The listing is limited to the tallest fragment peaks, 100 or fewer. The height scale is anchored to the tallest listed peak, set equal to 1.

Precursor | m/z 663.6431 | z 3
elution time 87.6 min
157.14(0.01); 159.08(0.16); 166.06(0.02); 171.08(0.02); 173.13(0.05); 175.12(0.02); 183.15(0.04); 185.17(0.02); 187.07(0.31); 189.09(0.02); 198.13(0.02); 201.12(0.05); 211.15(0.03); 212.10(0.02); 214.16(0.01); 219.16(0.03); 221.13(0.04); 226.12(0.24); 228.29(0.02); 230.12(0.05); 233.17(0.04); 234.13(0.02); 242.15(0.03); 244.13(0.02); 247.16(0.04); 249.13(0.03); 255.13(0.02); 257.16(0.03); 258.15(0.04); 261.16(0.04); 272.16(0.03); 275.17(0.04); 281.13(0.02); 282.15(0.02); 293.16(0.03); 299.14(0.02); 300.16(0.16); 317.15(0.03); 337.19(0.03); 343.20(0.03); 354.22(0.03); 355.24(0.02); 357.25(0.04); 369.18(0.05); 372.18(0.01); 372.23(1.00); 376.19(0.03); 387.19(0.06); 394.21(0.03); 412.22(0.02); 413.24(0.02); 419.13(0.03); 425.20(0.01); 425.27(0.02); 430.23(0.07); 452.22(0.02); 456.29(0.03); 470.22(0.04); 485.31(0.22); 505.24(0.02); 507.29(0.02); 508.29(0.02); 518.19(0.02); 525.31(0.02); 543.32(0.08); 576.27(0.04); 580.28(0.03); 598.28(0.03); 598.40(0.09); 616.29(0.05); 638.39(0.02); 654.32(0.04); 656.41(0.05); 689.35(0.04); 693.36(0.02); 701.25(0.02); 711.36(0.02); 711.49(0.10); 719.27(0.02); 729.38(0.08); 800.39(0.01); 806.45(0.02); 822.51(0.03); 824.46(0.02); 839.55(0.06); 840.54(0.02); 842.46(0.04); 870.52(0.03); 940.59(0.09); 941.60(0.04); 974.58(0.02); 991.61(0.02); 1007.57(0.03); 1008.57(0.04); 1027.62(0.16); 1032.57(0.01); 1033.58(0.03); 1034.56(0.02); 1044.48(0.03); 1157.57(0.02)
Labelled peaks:
654.32 → y6
1044.48 → y9 +FEN
1157.57 → y10 +I
419.13 → b3 +(ac)-C(cam)TD
518.19 → b4 +V
719.27 → b6 +NS
258.15 → y2-18
701.25 → b6-18
Best hit: (ac)-C(cam)TDVNSIIFENPHSGEK
Certainty: 40%
Other possibilities: none in contention
Neutral mass: 1987.907 Da

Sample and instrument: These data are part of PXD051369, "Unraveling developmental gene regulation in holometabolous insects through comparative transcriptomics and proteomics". The sample comes from Bombyx mori. Recorded for this sample: material: whole animal; time: egg, freshly laid (white); stage: egg. The protease here was trypsin. Which instrument and fragmentation? Orbitrap Exploris 480 and HCD.